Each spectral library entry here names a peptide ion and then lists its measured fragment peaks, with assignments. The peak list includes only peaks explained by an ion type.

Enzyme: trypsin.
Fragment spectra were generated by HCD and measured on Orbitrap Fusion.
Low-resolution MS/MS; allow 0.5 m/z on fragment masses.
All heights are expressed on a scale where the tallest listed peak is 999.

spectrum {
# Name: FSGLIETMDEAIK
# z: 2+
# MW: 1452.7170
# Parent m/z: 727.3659
No.|Mass|Height|Annotation
1|147.15|156|y1
2|207.13|182|a2
3|217.06|102|b2-H2O
4|235.11|153|b2
5|274.11|505|b3-H2O
6|292.09|417|b3
7|331.18|238|y3
8|377.21|351|a4
9|405.29|202|b4
10|490.20|142|a5
11|518.23|103|b5
12|575.38|129|y5
13|706.43|152|y6
14|807.35|349|y7
15|808.36|131|y7 13C
16|918.45|163|y8-H2O
17|936.43|999|y8
18|937.44|304|y8 13C
19|1049.51|839|y9
20|1050.62|289|y9 13C
21|1219.61|232|y11
22|1306.72|118|y12
}
Assignment confidence: 0.99

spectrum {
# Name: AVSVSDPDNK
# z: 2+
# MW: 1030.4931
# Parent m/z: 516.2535
No.|Mass|Height|Annotation
1|129.12|42|y1-H2O
2|143.10|962|a2
3|147.08|33|y1
4|171.08|452|b2
5|240.10|160|b3-H2O
6|258.15|138|b3
7|261.12|165|y2
8|339.17|63|b4-H2O
9|444.20|19|b5
10|455.30|43|y4-H2O
11|456.25|82|y4-NH3
12|457.27|26|y4-NH3 13C
13|473.27|758|y4
14|474.24|159|y4 13C
15|588.25|101|y5
16|589.28|28|y5 13C
17|675.32|526|y6
18|676.28|181|y6 13C
19|774.43|179|y7
20|775.46|64|y7 13C
21|843.38|35|y8-H2O
22|844.42|42|y8-NH3
23|845.30|15|y8-NH3 13C
24|861.39|999|y8
25|862.37|458|y8 13C
}
Assignment confidence: 0.99